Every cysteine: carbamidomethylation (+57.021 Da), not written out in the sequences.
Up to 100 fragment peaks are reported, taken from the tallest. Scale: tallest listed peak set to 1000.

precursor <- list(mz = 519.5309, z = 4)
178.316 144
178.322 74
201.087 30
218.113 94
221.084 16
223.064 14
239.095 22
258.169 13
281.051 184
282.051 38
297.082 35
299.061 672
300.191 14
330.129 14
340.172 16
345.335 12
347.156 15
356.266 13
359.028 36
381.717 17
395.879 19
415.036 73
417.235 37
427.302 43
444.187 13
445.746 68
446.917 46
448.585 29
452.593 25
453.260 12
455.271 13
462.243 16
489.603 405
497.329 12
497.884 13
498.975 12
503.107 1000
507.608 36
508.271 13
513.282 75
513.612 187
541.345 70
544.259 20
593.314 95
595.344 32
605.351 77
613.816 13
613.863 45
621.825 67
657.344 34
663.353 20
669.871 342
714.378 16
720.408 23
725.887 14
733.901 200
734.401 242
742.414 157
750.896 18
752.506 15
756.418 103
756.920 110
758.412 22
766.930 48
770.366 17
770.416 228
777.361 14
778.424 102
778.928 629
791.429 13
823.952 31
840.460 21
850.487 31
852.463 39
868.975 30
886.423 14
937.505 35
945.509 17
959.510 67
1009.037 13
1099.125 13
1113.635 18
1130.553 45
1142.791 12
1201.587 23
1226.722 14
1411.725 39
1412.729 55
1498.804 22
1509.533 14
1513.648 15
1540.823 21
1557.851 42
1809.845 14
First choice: ANHGVIVAAGPGKTLENGDVR (very high, 99%)
Modified residues: none
Monoisotopic mass: 2074.0919 Da
Bonds covered: 15 of 20
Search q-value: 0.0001
Residues the ladder does not order: V5-V7, P11-G12, T14-E16
Ion assignments:
ion	m/z
z2	258.169
c3	340.172
b8++	381.717
y11+++	395.879
b9++	417.235
b10++	445.746
y14+++	462.243
z9++	508.271
z5	544.259
y11++	593.314
c13++	595.344
z12++	613.816
y12++	621.825
y13++	657.344
z20+++	663.353
b16++	758.412
c16++	766.930
c17++	823.952
z17++	840.460
c9	850.487
c18++	852.463
z18++	868.975
y8-NH3	886.423
z19++	937.505
y19++	945.509
c20++	959.510
b16-NH3	1498.804

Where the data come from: Recorded for this sample: organism: Homo sapiens; method: Orbitrap Fusion Lumos, trypsin digest, EThcD. Digestion of the proteins employed trypsin. Spectra were acquired by EThcD fragmentation.